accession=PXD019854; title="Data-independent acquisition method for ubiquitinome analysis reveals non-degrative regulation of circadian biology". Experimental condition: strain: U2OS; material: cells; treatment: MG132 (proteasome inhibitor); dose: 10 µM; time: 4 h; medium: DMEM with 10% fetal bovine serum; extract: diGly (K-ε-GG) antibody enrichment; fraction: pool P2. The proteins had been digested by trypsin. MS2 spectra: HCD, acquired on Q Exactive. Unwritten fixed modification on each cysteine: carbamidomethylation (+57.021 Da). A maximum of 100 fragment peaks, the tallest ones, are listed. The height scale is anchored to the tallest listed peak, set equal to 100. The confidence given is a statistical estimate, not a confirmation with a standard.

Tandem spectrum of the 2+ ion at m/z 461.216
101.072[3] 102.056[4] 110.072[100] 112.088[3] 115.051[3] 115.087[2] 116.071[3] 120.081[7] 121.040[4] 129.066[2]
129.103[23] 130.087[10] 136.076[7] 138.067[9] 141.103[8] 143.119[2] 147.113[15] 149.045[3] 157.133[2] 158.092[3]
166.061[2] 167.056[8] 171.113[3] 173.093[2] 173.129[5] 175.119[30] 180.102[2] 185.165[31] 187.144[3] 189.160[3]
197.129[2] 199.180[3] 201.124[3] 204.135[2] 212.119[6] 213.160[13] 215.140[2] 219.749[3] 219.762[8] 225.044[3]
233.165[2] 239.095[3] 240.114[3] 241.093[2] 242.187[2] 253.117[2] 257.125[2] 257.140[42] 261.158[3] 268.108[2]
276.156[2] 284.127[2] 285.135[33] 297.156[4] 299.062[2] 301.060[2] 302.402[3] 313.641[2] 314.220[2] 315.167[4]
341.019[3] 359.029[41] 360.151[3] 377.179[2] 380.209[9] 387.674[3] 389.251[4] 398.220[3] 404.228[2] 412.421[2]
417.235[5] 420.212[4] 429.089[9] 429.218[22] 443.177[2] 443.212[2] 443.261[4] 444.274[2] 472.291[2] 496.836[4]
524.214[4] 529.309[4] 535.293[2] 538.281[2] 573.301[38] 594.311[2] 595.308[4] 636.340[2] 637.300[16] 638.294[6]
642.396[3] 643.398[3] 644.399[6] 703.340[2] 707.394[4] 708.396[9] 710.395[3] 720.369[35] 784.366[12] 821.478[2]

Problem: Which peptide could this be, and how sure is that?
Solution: HFLM(ox)SDR
Estimated confidence: 99%
Other possibilities: none close

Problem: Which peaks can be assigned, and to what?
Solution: 175.119 (y1), 377.179 (y3), 524.214 (y4), 637.300 (y5), 784.366 (y6), 285.135 (b2), 398.220 (b3), 158.092 (y1-NH3), 360.151 (y3-NH3), 573.301 (y5-CH4SO), 720.369 (y6-CH4SO), 380.209 (b3-H2O), 257.140 (a2), 429.218 (precursor-CH4SO++), 110.072 (immonium H), 112.088 (immonium R-NH3), 120.081 (immonium F)

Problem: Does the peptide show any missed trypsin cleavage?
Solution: Missed sites: 0.

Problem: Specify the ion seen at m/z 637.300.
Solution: The identity of the m/z 637.300 peak is y5: the last 5 residues (LMSDR), charge 1+.

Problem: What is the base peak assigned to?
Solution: Assignment for m/z 110.072: immonium H, i.e. the immonium ion of histidine.